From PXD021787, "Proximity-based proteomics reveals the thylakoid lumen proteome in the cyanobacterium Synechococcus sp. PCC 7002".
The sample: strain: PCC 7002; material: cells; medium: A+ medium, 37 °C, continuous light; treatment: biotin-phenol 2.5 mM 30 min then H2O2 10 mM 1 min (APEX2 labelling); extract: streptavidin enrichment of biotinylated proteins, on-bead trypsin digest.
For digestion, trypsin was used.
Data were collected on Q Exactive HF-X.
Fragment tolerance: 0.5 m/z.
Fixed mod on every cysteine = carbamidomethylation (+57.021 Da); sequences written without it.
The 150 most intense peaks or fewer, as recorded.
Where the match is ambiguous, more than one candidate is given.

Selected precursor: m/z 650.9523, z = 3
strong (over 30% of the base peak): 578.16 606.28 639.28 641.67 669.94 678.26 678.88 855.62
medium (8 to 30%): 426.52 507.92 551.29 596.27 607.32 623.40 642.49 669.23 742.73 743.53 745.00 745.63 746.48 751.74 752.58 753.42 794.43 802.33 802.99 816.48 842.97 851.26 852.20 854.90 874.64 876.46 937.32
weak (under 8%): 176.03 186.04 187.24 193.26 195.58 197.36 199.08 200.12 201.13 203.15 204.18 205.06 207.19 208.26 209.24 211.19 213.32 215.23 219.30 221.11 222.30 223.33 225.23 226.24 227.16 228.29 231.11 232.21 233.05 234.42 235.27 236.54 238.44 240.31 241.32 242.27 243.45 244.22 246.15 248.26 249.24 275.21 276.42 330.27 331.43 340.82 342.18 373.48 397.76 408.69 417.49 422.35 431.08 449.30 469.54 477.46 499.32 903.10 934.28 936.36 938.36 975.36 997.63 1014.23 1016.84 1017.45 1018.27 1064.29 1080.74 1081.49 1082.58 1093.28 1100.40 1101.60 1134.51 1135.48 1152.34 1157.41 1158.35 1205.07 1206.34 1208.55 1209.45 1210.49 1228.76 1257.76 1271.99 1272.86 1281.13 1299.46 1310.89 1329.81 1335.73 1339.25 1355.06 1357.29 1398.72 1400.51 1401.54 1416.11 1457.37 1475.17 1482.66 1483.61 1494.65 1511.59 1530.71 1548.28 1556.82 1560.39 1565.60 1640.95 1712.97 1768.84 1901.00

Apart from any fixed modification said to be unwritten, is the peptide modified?
Yes, it has oxidation on M14.

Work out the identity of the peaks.
204.18 = y2 +GK, 275.21 = y3 +A, 422.35 = y4 +M[Oxidation], 551.29 = y5 +E, 340.82 = y6++ +E, 397.76 = y7++ +N, 851.26 = y8 +G, 426.52 = y8++, 1014.23 = y9 +Y, 507.92 = y9++, 678.26 = y12++ +PED, 751.74 = y13++ +F, 802.33 = y14++ +T, 852.20 = y15++ +V, 249.24 = b2 +FT, 449.30 = b4 +VT, 596.27 = b5 +F, 937.32 = b8 +PED, 469.54 = b8++, 1100.40 = b9 +Y, 1157.41 = b10 +G, 874.64 = b15++, 669.23 = y12-H2O++, 742.73 = y13-H2O++, 842.97 = y15-H2O++, 231.11 = b2-H2O, 330.27 = b3-H2O, 431.08 = b4-H2O, 578.16 = b5-H2O, 794.43 = y7 or a7, 938.36 = b8 13C, 1101.60 = b9 13C, 1158.35 = b10 13C

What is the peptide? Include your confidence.
FTVTFPEDYGNEEM[Oxidation]AGK
Assignment confidence: confident

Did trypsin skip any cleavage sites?
It has none.

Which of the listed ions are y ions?
y2, y3, y4, y5, y6, y7, y8, y9, y12, y13, y14 and y15.